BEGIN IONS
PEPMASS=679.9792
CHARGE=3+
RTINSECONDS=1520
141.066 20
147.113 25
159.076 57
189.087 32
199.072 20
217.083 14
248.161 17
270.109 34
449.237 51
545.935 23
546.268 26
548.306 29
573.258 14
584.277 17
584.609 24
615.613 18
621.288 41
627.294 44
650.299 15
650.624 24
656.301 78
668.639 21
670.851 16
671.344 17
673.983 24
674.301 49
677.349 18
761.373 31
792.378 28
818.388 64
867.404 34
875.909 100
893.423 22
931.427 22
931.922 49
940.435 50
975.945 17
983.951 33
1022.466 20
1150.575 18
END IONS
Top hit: ASEN(deam)NENKKETDEVSNTK 80%; alternatively ASENN(deam)ENKKETDEVSNTK 15%
The peaks do not settle the modification site.
Protein: Protein PRRC2C (PRRC2C, Q9Y520) | Organism: Homo sapiens | Measured neutral mass: 2036.916 Da
Matched peaks, assuming the first:
141.07 → b2-H2O
147.11 → y1
159.08 → b2
189.09 → int SE-CO
199.07 → int SE-H2O
217.08 → int SE
248.16 → y2
270.11 → b3-H2O
449.24 → y4
548.31 → y5
573.26 → b10++
584.28 → y15+++
584.61 → y15+++ 13C
627.29 → y16+++
656.30 → y17+++
673.98 → p-H2O+++
674.30 → p-NH3+++
677.35 → y6
761.37 → y13++
792.38 → y7
818.39 → y14++
867.40 → y15-NH3++
875.91 → y15++
893.42 → y8
931.43 → y16-H2O++
931.92 → y16-NH3++
940.44 → y16++
983.95 → y17++
1022.47 → y9
1150.58 → y10

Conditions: The study covers Homo sapiens and Mus musculus. Cleaved with trypsin. Measured on Q Exactive.